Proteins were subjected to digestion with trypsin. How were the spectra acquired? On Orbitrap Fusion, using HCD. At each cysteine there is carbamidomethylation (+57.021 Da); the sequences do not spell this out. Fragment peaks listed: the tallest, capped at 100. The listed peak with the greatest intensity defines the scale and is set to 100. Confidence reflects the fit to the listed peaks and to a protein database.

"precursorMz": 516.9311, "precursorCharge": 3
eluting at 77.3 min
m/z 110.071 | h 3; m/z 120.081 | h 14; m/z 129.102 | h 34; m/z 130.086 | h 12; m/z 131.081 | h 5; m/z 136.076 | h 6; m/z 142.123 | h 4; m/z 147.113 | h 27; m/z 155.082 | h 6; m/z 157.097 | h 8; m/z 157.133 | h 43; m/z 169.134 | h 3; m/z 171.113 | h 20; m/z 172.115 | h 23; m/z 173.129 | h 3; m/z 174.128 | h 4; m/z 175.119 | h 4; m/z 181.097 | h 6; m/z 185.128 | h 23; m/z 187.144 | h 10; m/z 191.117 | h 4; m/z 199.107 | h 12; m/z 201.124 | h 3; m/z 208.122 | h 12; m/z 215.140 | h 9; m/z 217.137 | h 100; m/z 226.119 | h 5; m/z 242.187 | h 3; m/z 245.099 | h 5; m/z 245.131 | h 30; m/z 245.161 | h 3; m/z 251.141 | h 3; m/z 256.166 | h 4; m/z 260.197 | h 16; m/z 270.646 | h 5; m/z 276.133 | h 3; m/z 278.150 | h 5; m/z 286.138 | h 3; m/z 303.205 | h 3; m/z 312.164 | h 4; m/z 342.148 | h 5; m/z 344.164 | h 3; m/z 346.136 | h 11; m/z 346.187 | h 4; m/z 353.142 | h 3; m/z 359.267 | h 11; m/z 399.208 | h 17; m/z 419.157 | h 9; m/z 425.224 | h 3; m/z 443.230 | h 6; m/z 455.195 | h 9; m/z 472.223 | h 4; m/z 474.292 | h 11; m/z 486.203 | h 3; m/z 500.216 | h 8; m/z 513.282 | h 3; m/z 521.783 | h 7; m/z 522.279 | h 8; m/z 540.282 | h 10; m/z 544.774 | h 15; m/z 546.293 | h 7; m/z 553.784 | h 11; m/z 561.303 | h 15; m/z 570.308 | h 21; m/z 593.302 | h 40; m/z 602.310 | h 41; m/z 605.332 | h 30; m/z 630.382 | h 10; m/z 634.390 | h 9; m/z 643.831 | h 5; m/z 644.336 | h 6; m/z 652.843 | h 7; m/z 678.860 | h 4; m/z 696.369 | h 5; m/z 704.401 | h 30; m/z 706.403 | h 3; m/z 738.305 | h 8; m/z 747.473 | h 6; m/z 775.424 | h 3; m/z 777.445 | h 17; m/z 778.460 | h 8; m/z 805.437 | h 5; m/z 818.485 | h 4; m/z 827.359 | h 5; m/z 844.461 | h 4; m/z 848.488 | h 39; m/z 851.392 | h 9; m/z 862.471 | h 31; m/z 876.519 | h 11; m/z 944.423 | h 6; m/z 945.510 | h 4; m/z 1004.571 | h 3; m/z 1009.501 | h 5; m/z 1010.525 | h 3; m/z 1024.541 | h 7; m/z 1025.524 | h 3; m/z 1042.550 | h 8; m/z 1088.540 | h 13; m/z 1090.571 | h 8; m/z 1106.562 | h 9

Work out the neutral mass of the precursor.
1547.771 Da, the result of (m/z minus 1.00728) times 3.

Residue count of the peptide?
It has 14 residues.

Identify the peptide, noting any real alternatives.
MLTPPM(ox)GTVMDVLK, 99%

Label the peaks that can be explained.
147.113 = y1 +K, 260.197 = y2 +L, 359.267 = y3 +V, 474.292 = y4 +D, 605.332 = y5 +M, 704.401 = y6 +V, 805.437 = y7 +T, 862.471 = y8 +G, 1009.501 = y9 +M(ox), 1106.562 = y10 +P, 553.784 = y10++, 602.310 = y11++ +P, 652.843 = y12++ +T, 245.131 = b2 +ML, 443.230 = b4 +TP, 540.282 = b5 +P, 129.102 = y1-H2O, 130.086 = y1-NH3, 242.187 = y2-H2O, 844.461 = y8-H2O, 945.510 = y9-CH4SO, 1088.540 = y10-H2O, 521.783 = y10-CH4SO++, 544.774 = y10-H2O++, 570.308 = y11-CH4SO++, 593.302 = y11-H2O++, 643.831 = y12-H2O++, 425.224 = b4-H2O, 522.279 = b5-H2O, 217.137 = a2, 171.113 = int TP-CO, 173.129 = int TV-CO, 181.097 = int TP-H2O, 187.144 = int LT-CO, 199.107 = int TP, 201.124 = int TV, 215.140 = int LT, 342.148 = int PPM(ox), 500.216 = int PPM(ox)GT, 644.336 = y12-H2O++ 13C

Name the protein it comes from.
Transforming growth factor-beta-induced protein ig-h3 (Tgfbi, D4A8G5), residues 497 to 510.

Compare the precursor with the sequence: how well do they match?
With a calculated m/z of 516.9327, the error comes to -3.0 ppm.